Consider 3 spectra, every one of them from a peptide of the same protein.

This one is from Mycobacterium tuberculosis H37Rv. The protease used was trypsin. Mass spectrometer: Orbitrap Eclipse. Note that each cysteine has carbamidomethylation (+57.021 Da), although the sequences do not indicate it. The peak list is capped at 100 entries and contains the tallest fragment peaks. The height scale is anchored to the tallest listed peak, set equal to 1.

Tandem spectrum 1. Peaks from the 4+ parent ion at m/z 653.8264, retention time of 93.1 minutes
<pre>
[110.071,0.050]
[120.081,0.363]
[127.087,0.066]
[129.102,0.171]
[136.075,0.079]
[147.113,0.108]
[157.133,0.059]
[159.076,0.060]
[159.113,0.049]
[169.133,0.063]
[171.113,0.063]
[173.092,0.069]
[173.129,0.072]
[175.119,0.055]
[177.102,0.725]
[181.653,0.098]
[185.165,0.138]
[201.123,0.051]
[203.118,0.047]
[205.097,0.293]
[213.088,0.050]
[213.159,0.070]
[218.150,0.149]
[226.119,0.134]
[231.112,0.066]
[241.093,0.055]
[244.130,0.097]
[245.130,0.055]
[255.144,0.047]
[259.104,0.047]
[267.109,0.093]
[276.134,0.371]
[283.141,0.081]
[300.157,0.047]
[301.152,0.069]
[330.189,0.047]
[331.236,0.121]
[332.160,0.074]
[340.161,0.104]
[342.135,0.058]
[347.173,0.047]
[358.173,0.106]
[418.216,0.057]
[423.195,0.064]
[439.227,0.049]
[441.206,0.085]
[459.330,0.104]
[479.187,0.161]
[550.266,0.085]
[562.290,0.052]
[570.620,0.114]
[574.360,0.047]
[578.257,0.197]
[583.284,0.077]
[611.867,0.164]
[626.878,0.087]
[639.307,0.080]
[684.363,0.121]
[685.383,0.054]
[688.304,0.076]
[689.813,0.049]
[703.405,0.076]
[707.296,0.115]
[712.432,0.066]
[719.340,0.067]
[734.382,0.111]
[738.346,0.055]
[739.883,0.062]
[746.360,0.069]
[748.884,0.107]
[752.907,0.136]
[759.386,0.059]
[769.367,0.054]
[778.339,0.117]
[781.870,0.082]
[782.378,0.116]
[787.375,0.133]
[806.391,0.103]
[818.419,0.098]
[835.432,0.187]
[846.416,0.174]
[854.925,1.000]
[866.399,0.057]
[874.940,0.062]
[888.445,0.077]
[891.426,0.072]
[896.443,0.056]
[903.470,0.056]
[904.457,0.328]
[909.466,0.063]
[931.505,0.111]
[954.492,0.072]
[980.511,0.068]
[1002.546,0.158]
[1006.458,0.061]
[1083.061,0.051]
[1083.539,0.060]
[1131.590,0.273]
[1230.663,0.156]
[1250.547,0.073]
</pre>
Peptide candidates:
1. GFAATGGGSVVPDEHVEALDEDKLAK: confident, 99%
Ion assignments: 854.93 y(15)++; 177.10 a(2); 276.13 b(3); 120.08 imm F; 904.46 b(11); 205.10 b(2); 1131.59 y(10); 578.26 int PDEHV; 846.42 y(15)-NH3++; 129.10 y(1)-H2O; 479.19 int PDEH; 1002.55 y(9); 1230.66 y(11); 218.15 y(2); 787.38 b(10)-H2O; 331.24 y(3); 684.36 y(12)++; 707.30 int PDEHVE; 931.51 y(8); 147.11 y(1); 748.88 y(13)++; 459.33 y(4); 806.39 y(14)++; 818.42 y(7); 244.13 int DK; 267.11 int EH; 688.30 b(9)-H2O; 703.41 y(6); 173.09 int AT; 301.15 int AATG; 739.88 y(13)-H2O++; 159.08 int TG; 685.38 y(6)-H2O; 201.12 y(2)-NH3; 1083.06 y(21)++; 110.07 imm H; 213.09 int PD; 574.36 y(5); 347.17 b(4); 259.10 int GGGS; 300.16 int VEA

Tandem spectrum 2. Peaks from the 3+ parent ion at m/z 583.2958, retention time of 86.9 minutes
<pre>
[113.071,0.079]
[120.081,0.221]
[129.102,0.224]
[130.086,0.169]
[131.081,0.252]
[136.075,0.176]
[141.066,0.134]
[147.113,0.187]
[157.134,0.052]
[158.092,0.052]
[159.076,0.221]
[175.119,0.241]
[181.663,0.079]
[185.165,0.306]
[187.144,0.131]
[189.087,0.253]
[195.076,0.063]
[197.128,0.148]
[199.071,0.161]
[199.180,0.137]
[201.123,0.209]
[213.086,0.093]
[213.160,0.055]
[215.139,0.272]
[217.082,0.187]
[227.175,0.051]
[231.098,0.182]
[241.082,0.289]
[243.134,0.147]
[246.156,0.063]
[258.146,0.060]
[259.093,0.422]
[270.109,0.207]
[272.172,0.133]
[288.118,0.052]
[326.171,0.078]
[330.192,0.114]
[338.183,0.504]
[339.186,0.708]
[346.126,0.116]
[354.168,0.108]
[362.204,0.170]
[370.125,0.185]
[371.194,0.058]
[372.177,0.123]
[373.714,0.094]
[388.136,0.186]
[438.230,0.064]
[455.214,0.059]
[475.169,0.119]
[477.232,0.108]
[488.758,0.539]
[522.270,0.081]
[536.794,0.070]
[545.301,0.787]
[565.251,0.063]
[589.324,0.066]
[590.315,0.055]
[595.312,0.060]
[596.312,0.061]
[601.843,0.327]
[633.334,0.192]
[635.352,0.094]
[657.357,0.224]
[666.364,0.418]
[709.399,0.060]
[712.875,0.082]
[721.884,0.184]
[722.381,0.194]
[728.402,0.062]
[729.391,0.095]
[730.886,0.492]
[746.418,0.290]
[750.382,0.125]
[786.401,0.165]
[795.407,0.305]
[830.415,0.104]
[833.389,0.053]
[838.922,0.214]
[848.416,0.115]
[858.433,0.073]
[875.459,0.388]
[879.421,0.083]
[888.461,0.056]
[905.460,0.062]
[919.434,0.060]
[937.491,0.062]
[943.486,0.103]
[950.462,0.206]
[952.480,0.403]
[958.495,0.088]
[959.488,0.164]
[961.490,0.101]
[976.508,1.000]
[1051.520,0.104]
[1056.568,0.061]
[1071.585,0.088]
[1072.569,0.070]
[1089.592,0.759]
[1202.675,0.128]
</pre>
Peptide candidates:
1. ASEEEILTEIRDSQK: confident, 99%
Ion assignments: 976.51 y(8); 545.30 y(9)++; 1089.59 y(9); 488.76 y(8)++; 730.89 y(12)++; 259.09 int EE; 666.36 y(11)++; 875.46 y(7); 601.84 y(10)++; 795.41 y(13)++; 746.42 y(6); 241.08 int EE-H2O; 215.14 int LT; 189.09 int SE-CO; 131.08 a(2); 657.36 y(11)-H2O++; 129.10 y(1)-H2O; 159.08 b(2); 838.92 y(14)++; 270.11 b(3)-H2O; 722.38 y(12)-H2O++ iso1; 633.33 y(5); 217.08 int SE; 147.11 y(1); 388.14 int EEE; 370.13 int EEE-H2O; 721.88 y(12)-H2O++; 231.10 int TE; 362.20 y(3); 130.09 y(1)-NH3; 786.40 y(13)-H2O++; 959.49 y(8)-NH3; 199.07 int SE-H2O; 197.13 int LT-H2O; 243.13 int EI; 199.18 int IL-CO; 141.07 b(2)-H2O; 187.14 int LT-CO; 1202.68 y(10); 372.18 int EEI; 475.17 int SEEE; 346.13 int SEE; 477.23 y(4); 354.17 int EEI-H2O; 830.42 y(14)-NH3++; 729.39 y(6)-NH3; 373.71 y(6)++; 213.09 int TE-H2O; 958.50 y(8)-H2O; 1071.59 y(9)-H2O; 858.43 y(7)-NH3; 1072.57 y(9)-NH3; 438.23 y(7)++; 728.40 y(6)-H2O; 258.15 y(2)-NH3; 288.12 b(3); 227.18 int IL

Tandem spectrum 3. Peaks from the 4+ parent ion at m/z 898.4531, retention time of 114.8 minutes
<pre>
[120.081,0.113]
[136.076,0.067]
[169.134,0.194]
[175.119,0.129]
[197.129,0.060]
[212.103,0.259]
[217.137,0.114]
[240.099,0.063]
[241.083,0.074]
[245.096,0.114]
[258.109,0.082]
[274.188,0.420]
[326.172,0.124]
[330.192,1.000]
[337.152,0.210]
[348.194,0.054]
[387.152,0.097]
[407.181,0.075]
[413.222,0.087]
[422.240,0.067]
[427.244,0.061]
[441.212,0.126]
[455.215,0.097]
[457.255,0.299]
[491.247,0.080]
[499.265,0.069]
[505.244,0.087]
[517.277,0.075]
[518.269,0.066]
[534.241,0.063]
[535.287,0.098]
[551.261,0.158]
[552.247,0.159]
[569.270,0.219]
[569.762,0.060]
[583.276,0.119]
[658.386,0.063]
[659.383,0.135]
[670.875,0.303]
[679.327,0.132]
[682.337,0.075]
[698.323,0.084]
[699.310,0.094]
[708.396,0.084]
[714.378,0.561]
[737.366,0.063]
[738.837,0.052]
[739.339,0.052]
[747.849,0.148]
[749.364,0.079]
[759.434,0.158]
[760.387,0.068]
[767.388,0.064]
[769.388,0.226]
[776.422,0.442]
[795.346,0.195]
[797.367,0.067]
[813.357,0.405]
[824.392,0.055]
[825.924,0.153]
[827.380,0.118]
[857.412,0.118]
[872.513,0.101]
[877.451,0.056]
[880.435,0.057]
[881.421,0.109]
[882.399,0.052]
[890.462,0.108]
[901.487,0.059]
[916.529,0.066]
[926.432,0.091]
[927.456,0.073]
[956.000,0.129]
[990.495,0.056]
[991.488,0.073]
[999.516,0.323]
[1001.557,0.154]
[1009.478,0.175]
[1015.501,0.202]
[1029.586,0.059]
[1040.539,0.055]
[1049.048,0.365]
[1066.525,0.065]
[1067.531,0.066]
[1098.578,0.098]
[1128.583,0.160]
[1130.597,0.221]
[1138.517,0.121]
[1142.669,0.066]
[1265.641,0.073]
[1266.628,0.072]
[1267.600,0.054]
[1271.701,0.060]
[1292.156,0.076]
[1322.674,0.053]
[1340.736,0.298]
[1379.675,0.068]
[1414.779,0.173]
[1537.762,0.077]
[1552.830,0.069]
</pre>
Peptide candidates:
1. QPQSQPM[+15.9949]PVEEQVVSIFLGTGGHLDSVPVEDVR: confident, 98%
Ion assignments: 714.38 y(6); 274.19 y(2); 813.36 b(7); 1049.05 y(20)++; 999.52 y(19)++; 769.39 y(15)++; 569.27 b(5); 337.15 b(3)-NH3; 1015.50 y(9); 795.35 b(7)-H2O; 1009.48 b(9); 1128.58 y(10); 552.25 b(5)-NH3; 551.26 b(5)-H2O; 825.92 y(16)++; 956.00 y(18)++; 175.12 y(1); 441.21 b(4); 326.17 int PVE; 1138.52 b(10); 583.28 int PVEEQ; 120.08 imm F; 890.46 y(17)-H2O++; 1098.58 y(21)++; 455.22 int PVEE; 387.15 int EEQ; 1537.76 y(15); 682.34 int PVEEQV; 1265.64 y(11); 1379.68 y(13); 760.39 y(15)-H2O++; 990.50 y(19)-H2O++; 1040.54 y(20)-NH3++; 348.19 int SIF; 1322.67 y(12)

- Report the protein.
  ATP synthase subunit alpha (atpA, P9WPU7).

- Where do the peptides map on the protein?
  QPQSQPMPVEEQVVSIFLGTGGHLDSVPVEDVR (433-465), ASEEEILTEIRDSQK (477-491), GFAATGGGSVVPDEHVEALDEDKLAK (510-535).

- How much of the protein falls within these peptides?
  Sequence coverage is 13% (74 of 549 residues).